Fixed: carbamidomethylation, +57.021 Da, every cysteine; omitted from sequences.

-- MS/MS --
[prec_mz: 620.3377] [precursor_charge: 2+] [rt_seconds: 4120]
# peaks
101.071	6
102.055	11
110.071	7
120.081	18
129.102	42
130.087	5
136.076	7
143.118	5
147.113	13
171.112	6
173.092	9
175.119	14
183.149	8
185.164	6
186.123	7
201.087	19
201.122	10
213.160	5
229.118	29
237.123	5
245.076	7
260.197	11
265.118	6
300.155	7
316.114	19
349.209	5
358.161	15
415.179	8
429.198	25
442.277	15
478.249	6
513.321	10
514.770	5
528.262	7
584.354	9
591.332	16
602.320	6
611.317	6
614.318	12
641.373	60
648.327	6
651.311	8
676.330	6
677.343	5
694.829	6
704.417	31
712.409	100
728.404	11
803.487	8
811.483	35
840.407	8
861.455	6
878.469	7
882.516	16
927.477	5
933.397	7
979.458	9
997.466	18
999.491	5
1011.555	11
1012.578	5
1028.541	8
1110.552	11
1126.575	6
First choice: LDEAVAGAAGPLR (confidence 99%)
Mods: none; Chemical formula: C53H90N16O18; Theoretical neutral mass: 1238.6619 Da; Precursor error: -0.8 ppm; Explained intensity: 54%; Cleavages seen: 10 of 12; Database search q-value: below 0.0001; Order taken from the database: G10-L12
Identified fragments: 102.055 is Imm-E | 143.118 is int. AV-CO | 171.112 is int. AV | 173.092 is int. EA-CO | 175.119 is y1 | 201.087 is int. EA | 201.122 is a2 | 229.118 is b2 | 245.076 is int. DE | 300.155 is int. EAV | 316.114 is int. DEA | 358.161 is b3 | 429.198 is b4 | 442.277 is y4 | 513.321 is y5 | 528.262 is b5 | 584.354 is y6 | 641.373 is y7 | 712.409 is y8 | 811.483 is y9 | 882.516 is y10 | 1011.555 is y11 | 1126.575 is y12

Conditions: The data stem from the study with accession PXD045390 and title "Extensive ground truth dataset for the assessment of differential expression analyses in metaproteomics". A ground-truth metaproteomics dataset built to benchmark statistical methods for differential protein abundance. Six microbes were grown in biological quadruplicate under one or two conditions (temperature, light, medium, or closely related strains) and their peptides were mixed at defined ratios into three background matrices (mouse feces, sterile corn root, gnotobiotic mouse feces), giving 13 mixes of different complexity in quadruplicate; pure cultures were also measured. Cleavage enzyme: trypsin. Instrument = Orbitrap Exploris 480; fragmentation = HCD.